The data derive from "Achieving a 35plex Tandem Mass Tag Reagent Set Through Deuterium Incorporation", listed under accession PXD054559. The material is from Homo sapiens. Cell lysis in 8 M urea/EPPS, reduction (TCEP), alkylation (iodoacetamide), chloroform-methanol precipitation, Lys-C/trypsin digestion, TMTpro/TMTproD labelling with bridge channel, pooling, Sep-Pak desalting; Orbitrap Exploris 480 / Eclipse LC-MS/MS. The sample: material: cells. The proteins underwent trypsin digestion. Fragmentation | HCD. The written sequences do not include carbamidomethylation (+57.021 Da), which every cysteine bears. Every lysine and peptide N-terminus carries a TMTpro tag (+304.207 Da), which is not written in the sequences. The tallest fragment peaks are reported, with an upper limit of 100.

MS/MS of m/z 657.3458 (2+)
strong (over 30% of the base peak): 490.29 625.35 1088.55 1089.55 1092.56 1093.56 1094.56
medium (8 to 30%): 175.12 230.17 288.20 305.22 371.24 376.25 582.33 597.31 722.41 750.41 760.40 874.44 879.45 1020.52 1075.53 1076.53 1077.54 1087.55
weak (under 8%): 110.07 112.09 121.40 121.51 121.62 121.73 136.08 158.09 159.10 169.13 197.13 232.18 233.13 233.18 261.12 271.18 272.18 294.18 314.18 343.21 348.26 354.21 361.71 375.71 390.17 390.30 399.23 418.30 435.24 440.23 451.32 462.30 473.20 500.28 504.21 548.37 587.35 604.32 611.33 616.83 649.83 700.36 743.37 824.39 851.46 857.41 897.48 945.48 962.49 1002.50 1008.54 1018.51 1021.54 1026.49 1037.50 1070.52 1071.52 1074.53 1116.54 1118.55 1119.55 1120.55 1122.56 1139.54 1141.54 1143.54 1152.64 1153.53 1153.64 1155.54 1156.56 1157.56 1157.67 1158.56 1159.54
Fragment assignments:
mz,ion
175.12,y(1) +R
288.20,y(2) +I
435.24,y(3) +M[Oxidation]
824.39,y(6) +PYE
376.25,b(1) +A
490.29,b(2) +N
587.35,b(3) +P
750.41,b(4) +Y
879.45,b(5) +E
1026.49,b(6) +M[Oxidation]
158.09,y(1)-NH3
271.18,y(2)-NH3
371.24,y(3)-CH4SO
500.28,y(4)-CH4SO
760.40,y(6)-CH4SO
874.44,y(7)-CH4SO
962.49,b(6)-CH4SO
348.26,a(1)
462.30,a(2)
722.41,a(4)
851.46,a(5)
625.35,p-CH4SO++
112.09,imm(R-NH3)
136.08,imm(Y)
305.22,intact tag
Rank 1: ANPYEM[Oxidation]IR (prob. 99%)
Modifications: oxidation on M6 | Calculated monoisotopic mass: 1312.6770 Da | Cleavages seen: 7 of 7 | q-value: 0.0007 | Neutral mass: 1312.677 Da | Order not fixed by the main ion series: none